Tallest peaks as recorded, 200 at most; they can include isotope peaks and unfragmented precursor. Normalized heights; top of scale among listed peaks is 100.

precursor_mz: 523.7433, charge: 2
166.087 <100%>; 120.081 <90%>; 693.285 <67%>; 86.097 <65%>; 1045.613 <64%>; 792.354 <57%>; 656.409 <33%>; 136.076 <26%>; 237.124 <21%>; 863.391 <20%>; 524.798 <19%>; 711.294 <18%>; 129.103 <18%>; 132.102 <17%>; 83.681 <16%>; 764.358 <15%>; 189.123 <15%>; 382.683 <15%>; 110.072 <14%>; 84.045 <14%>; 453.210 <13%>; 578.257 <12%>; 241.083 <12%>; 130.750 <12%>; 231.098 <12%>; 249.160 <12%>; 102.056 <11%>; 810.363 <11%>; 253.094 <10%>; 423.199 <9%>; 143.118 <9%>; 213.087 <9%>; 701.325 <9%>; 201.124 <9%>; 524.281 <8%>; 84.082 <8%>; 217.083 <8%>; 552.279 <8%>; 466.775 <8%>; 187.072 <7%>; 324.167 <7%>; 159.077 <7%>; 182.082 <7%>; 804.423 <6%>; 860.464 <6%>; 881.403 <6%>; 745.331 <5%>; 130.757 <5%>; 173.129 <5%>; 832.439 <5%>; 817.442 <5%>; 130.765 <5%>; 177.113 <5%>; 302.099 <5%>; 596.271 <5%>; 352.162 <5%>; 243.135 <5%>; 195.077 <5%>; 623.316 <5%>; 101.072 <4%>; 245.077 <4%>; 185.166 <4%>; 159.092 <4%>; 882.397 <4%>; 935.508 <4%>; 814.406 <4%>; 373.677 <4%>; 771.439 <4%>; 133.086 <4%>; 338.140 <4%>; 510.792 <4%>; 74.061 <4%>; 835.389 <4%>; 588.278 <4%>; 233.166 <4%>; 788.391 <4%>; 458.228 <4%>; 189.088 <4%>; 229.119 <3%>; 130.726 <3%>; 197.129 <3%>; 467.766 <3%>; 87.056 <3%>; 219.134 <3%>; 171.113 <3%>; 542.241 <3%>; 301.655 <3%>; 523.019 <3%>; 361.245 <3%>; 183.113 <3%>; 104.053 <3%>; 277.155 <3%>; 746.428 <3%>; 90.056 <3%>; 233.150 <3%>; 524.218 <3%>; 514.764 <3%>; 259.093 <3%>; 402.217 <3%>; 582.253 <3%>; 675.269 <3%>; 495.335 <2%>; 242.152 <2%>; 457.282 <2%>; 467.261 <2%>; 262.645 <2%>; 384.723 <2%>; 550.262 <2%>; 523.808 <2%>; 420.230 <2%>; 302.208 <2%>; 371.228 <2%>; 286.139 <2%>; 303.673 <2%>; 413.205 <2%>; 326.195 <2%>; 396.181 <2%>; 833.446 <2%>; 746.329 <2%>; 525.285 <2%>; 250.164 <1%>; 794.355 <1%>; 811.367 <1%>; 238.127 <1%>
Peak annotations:
| m/z | ion |
|---|---|
| 166.087 | y1 |
| 237.124 | y2 |
| 588.278 | y5 |
| 788.391 | y7 |
| 259.093 | b2 |
| 596.271 | b5 |
| 711.294 | b6 |
| 810.363 | b7 |
| 881.403 | b8 |
| 241.083 | b2-H2O |
| 578.257 | b5-H2O |
| 693.285 | b6-H2O |
| 792.354 | b7-H2O |
| 863.391 | b8-H2O |
| 102.056 | a1 |
| 231.098 | a2 |
| 143.118 | int(VA-CO) |
| 171.113 | int(VA) |
| 173.129 | int(SI-CO) |
| 183.113 | int(SI-H2O) |
| 189.088 | int(ES-CO) |
| 201.124 | int(SI) |
| 217.083 | int(ES) |
| 253.094 | int(HD) |
| 286.139 | int(DVA) |
| 352.162 | int(HDV) |
| 423.199 | int(HDVA) |
| 453.210 | int(SIHD) |
| 84.045 | imm. E-H2O |
| 86.097 | imm. L/I |
| 110.072 | imm. H |
| 120.081 | imm. F |
| 238.127 | y2 isotope |
| 811.367 | b7 isotope |
Peptide: EESIHDVAF - 0.99
Modified residues: none; Monoisotopic mass: 1045.4716 Da; Precursor error: +0.4 ppm; Bonds covered: 6 of 8; Protein match: Striatin (STRN, O43815); Observed mass: 1045.472 Da

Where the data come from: Species of origin: Homo sapiens. Conditions of this sample: material: xenograft tumor from NSG mouse; clinical group: acute myeloid leukemia; extract: MHC class I peptides. There was no protease digestion in this experiment. Analysis was carried out on Q Exactive HF.